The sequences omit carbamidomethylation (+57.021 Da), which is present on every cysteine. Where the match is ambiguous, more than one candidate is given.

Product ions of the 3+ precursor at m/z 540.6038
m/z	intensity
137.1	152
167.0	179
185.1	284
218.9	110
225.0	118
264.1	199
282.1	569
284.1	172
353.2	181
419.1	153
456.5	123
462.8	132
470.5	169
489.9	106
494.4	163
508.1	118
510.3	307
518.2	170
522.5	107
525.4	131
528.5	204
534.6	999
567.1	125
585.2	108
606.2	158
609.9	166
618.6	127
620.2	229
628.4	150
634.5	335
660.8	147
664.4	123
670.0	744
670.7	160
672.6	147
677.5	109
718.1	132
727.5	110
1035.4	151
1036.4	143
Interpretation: R[+10.0083]DHR[+10.0083]PPCAQEAPR[+10.0083] (confident, 99%)
Mods: a heavy SILAC label on R1, a heavy SILAC label on R4 and a heavy SILAC label on R13
Calculated mass: 1618.7889 Da
Precursor error: +0.4 ppm
Matched intensity: 56%
Organism: Homo sapiens
Order not fixed by the main ion series: D2-H3, P5-C7, A8-E10, A11-P12
Peak labels: 185.1 = y(1), 353.2 = y(3), 1035.4 = y(9), 518.2 = y(9)++, 727.5 = y(12)++, 419.1 = b(3), 585.2 = b(4), 470.5 = b(7)++, 634.5 = b(10)++, 167.0 = y(1)-H2O, 567.1 = b(4)-H2O, 264.1 = y(2)-H2O or b(2)-H2O, 282.1 = y(2) or b(2), 660.8 = b(11)-H2O++ or y(11)-H2O++, 670.0 = y(11)++ or b(11)++, 534.6 = prec-H2O+++

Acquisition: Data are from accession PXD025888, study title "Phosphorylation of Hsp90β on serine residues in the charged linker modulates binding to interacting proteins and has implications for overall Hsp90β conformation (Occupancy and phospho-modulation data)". Sampled organism(s): Homo sapiens. Analysis was carried out on Orbitrap Fusion. Low-resolution MS/MS; allow 0.5 m/z on fragment masses.